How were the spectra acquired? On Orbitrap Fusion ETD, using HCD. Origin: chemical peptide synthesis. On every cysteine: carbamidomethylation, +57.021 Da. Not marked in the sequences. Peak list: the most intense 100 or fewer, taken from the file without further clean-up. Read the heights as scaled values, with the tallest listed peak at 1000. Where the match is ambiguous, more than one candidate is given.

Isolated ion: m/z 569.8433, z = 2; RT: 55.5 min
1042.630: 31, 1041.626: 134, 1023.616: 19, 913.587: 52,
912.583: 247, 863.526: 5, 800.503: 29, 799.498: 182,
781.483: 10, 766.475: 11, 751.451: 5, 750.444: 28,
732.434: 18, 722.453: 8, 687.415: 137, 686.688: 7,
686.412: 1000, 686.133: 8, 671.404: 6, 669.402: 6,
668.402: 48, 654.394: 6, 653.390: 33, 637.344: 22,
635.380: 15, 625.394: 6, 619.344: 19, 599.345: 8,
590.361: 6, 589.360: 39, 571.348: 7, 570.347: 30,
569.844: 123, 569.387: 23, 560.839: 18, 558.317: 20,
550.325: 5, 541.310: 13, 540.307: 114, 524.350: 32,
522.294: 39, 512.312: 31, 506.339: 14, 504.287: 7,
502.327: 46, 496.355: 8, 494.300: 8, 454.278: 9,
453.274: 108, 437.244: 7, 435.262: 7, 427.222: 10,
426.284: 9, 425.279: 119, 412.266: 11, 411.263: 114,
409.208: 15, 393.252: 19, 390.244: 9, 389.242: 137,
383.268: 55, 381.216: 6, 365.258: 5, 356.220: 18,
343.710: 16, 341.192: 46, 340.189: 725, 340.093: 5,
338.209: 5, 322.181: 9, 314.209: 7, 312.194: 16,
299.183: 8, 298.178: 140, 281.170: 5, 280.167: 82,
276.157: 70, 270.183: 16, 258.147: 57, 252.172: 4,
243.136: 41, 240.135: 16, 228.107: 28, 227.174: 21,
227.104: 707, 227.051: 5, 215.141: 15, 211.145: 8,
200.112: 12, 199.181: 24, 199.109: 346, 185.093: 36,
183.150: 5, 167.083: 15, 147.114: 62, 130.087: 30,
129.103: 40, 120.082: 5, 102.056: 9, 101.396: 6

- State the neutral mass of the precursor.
  1137.672 Da, the result of (m/z minus 1.00728) times 2.

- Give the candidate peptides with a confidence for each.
  PELIPSILEK
Confidence: almost certain
Close rivals: none in contention

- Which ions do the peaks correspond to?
  147.114: y1+, 276.157: y2+, 389.242: y3+, 502.327: y4+, 589.360: y5+, 686.412: y6+, 343.710: y6++, 799.498: y7+, 912.583: y8+, 1041.626: y9+, 227.104: b2+, 340.189: b3+, 453.274: b4+, 550.325: b5+, 750.444: b7+, 863.526: b8+, 129.103: y1-H2O+, 130.087: y1-NH3+, 258.147: y2-H2O+, 668.402: y6-H2O+, 781.483: y7-H2O+, 1023.616: y9-H2O+, 512.312: y9-H2O++, 322.181: b3-H2O+, 435.262: b4-H2O+, 619.344: b6-H2O+, 732.434: b7-H2O+, 199.109: a2+, 312.194: a3+, 425.279: a4+, 722.453: a7+, 560.839: p-H2O++, 569.844: p++, 167.083: PS-H2O internal, 183.150: IP-CO internal, 185.093: PS internal, 199.181: LI-CO internal, 211.145: IP internal, 215.141: EL-CO internal, 227.174: LI internal, 243.136: EL internal, 280.167: IPS-H2O internal, 298.178: IPS internal, 314.209: SIL internal, 338.209: ELI-H2O internal, 356.220: ELI internal, 411.263: LIPS internal, 540.307: PSILE internal, 102.056: imm(E), 200.112: a2+ iso1, 228.107: b2+ iso1, 281.170: IPS-H2O internal iso1, 299.183: IPS internal iso1, 341.192: b3+ iso1, 390.244: y3+ iso1, 412.266: LIPS internal iso1, 426.284: a4+ iso1, 454.278: b4+ iso1, 541.310: PSILE internal iso1, 570.347: p++ iso1, 590.361: y5+ iso1, 669.402: y6-H2O+ iso1, 687.415: y6+ iso1, 751.451: b7+ iso1, 800.503: y7+ iso1, 913.587: y8+ iso1, 1042.630: y9+ iso1